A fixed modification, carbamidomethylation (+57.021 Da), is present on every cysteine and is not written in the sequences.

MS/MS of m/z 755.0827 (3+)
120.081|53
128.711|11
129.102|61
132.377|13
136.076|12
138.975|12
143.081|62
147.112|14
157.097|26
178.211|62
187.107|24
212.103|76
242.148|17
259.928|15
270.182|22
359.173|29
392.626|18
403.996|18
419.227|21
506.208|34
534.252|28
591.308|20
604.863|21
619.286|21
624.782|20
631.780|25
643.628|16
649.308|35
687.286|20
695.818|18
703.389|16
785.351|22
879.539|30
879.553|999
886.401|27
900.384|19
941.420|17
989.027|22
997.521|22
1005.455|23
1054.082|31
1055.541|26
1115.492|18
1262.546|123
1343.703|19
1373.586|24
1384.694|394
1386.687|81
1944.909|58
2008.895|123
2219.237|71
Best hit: [Carbamyl]-IIMATNRPDTLDPALLRPGR
Est. probability: 0.40
Other contenders: anything else (prob. 0.60)
Measured neutral mass: 2262.226 Da
Fragment matches:
120.081|53 <none>
128.711|11 <none>
129.102|61 <a1>
132.377|13 <none>
136.076|12 <none>
138.975|12 <none>
143.081|62 <none>
147.112|14 <none>
157.097|26 <b1>
178.211|62 <none>
187.107|24 <none>
212.103|76 <none>
242.148|17 <none>
259.928|15 <none>
270.182|22 <b2>
359.173|29 <none>
392.626|18 <none>
403.996|18 <none>
419.227|21 <none>
506.208|34 <none>
534.252|28 <none>
591.308|20 <none>
604.863|21 <y11++>
619.286|21 <none>
624.782|20 <none>
631.780|25 <none>
643.628|16 <none>
649.308|35 <none>
687.286|20 <none>
695.818|18 <none>
703.389|16 <none>
785.351|22 <none>
879.539|30 <none>
879.553|999 <y8>
886.401|27 <none>
900.384|19 <none>
941.420|17 <none>
989.027|22 <y18-NH3++>
997.521|22 <y18++>
1005.455|23 <none>
1054.082|31 <y19++>
1055.541|26 <b9>
1115.492|18 <none>
1262.546|123 <none>
1343.703|19 <none>
1373.586|24 <none>
1384.694|394 <b12>
1386.687|81 <none>
1944.909|58 <none>
2008.895|123 <none>
2219.237|71 <none>

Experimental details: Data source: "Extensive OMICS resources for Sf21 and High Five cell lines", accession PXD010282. The study's record names Spodoptera frugiperda and Trichoplusia ni. Sample conditions: strain: High Five; material: cells; extract: tryptic peptides, high pH reversed-phase prefractionated; method: MaxQuant Andromeda peak list, HCD FTMS. Proteolysis was carried out with trypsin. The peak lists were processed by MaxQuant, which moves fragments of known charge to their 1+ m/z.